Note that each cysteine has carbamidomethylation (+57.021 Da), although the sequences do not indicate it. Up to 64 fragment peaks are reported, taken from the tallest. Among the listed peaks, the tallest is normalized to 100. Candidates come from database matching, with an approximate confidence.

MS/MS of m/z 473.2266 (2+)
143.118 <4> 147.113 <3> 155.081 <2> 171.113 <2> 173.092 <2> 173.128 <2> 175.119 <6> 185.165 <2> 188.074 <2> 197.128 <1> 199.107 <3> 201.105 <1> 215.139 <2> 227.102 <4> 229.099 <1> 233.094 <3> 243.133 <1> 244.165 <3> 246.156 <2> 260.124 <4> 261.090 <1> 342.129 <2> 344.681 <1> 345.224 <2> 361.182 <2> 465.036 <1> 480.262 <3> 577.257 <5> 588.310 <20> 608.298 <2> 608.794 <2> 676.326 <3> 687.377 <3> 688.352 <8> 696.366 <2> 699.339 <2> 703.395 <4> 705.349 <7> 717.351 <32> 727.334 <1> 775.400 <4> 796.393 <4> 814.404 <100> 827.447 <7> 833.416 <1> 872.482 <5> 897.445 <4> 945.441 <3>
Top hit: MPEDQVAR
Confidence in the match: secure, 99%
Also possible: -
Mods: none; Elemental formula: C38H64N12O14S; Calculated monoisotopic mass: 944.4386 Da; Intensity explained: 67%; Cleavages seen: 6 of 7; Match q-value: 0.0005; From protein: Neurofascin (NFASC, O94856); Position in protein: 527-534; Taxon: Homo sapiens; Order taken from the database: D4-Q5
What each peak is: internal VA-CO at 143.12, internal VA at 171.11, y(1) at 175.12, internal PE-CO at 199.11, a(2) at 201.11, internal PE at 227.10, b(2) at 229.10, y(2) at 246.16, internal PED at 342.13, y(3) at 345.22, y(5) at 588.31, y(6)-H2O at 699.34, y(6) at 717.35, y(7)-H2O at 796.39, y(7) at 814.40, precursor at 945.44

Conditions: organism=Homo sapiens. Proteins were proteolysed with trypsin. Measured on Q Exactive.